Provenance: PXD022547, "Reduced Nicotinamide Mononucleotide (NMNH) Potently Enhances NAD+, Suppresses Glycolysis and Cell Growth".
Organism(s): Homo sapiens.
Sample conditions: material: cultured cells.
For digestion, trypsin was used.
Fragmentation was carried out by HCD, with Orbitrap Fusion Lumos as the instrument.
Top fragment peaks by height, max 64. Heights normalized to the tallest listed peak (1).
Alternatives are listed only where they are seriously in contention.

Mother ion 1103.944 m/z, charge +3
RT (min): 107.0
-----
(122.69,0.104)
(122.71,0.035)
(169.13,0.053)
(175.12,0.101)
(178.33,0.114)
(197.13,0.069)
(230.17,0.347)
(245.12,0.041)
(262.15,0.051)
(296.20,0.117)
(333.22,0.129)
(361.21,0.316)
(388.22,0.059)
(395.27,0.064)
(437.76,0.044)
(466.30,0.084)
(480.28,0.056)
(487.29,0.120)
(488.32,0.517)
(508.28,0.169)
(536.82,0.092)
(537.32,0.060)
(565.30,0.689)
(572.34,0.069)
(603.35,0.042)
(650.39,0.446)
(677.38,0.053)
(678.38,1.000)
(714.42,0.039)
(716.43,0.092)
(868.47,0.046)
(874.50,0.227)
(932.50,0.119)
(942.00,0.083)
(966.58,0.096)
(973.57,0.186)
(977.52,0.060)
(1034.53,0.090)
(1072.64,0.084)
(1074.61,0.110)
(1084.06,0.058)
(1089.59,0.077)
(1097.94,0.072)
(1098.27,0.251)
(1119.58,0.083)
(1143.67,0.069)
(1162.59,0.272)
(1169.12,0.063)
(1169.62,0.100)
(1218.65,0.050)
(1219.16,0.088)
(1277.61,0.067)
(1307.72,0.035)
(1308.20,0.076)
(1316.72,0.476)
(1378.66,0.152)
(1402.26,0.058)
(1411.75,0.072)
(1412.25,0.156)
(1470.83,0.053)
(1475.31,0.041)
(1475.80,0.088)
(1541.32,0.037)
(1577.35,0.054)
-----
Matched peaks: [(169.13, "internal PV-CO"), (175.12, "y1"), (197.13, "internal PV"), (230.17, "intact tag"), (245.12, "y2-NH3"), (262.15, "y2"), (296.20, "internal PVV"), (333.22, "a1"), (361.21, "b1"), (395.27, "internal PVVV"), (466.30, "internal PVVVA"), (480.28, "a2"), (488.32, "y4"), (508.28, "b2"), (565.30, "b3"), (603.35, "y5"), (650.39, "a4"), (678.38, "b4"), (716.43, "y6"), (868.47, "y13 2+"), (874.50, "b6"), (932.50, "y8"), (942.00, "y14 2+"), (966.58, "b14 2+"), (973.57, "b7"), (977.52, "y15 2+"), (1034.53, "y16 2+"), (1072.64, "b8"), (1074.61, "b16 2+"), (1084.06, "y17 2+"), (1097.94, "prec-H2O 3+"), (1098.27, "prec-NH3 3+"), (1119.58, "y18 2+"), (1143.67, "b9"), (1162.59, "y10"), (1169.12, "y19 2+"), (1169.62, "y19 2+ isotope"), (1218.65, "y20 2+"), (1219.16, "y20 2+ isotope"), (1277.61, "y11"), (1307.72, "y22-H2O 2+"), (1308.20, "y22-NH3 2+"), (1316.72, "y22 2+"), (1378.66, "y12"), (1411.75, "b22 2+"), (1412.25, "b22 2+ isotope"), (1475.31, "y25 2+")]
Putative peptide: [+229.1629]-MFGIPVVVAVNAFK[+229.1629]TDTESELDLISR (near certain, 99%)
Modified residues: a TMT 6/10/11-plex tag on the N-terminus and a TMT 6/10/11-plex tag on K14
Calculated monoisotopic mass: 3308.8096 Da
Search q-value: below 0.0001
Protein: C-1-tetrahydrofolate synthase, cytoplasmic (MTHFD1, P11586)
Location: 747-772
Taxon: Homo sapiens
Precursor neutral mass: 3308.810 Da